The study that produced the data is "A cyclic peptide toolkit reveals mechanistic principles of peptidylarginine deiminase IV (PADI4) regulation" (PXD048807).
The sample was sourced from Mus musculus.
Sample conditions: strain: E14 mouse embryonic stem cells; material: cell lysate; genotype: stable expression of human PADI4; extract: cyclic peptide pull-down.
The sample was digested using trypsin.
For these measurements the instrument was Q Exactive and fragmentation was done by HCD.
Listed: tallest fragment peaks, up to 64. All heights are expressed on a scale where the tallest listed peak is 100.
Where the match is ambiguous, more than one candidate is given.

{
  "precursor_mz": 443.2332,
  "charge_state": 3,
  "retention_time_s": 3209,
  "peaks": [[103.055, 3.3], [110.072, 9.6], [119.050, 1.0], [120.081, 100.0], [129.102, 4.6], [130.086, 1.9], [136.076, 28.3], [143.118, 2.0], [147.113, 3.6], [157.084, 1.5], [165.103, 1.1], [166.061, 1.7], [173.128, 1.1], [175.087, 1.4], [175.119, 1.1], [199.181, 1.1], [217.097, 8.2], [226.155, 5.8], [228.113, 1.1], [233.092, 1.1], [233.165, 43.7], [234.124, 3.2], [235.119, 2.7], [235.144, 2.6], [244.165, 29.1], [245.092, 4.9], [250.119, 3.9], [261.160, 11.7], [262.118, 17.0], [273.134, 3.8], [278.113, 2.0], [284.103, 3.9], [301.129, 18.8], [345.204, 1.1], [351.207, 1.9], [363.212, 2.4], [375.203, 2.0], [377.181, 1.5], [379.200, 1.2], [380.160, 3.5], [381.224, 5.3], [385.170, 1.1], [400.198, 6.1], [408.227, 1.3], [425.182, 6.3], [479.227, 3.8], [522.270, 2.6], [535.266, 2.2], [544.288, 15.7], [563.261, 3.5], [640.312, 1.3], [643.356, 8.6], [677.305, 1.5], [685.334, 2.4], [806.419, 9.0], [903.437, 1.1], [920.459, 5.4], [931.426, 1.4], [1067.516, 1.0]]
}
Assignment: FIFNYVYHPK
Reliability: 0.99
Calculated monoisotopic mass: 1326.6761 Da
Error: +1.3 ppm
Bonds covered: 8 of 9
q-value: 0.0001
Protein: Polycomb protein Suz12 (Suz12, Q80U70)
Species: Mus musculus
Residues whose order the peaks leave open: F1-I2
Fragment annotation:
110.07  immonium H
120.08  immonium F
129.10  y1-H2O
130.09  y1-NH3
136.08  immonium Y
147.11  y1
226.16  y2-H2O
233.17  a2
234.12  int FN-CO
235.12  int HP
244.17  y2
250.12  int NY-CO
261.16  b2
262.12  int FN
273.13  int YH-CO
278.11  int NY
301.13  int YH
363.21  y3-H2O
375.20  int IFN
377.18  int NYV
381.22  y3
400.20  int VYH
408.23  b3
425.18  int FNY
522.27  b4
544.29  y4
563.26  int YVYH
643.36  y5
685.33  b5
806.42  y6
903.44  y7-NH3
920.46  y7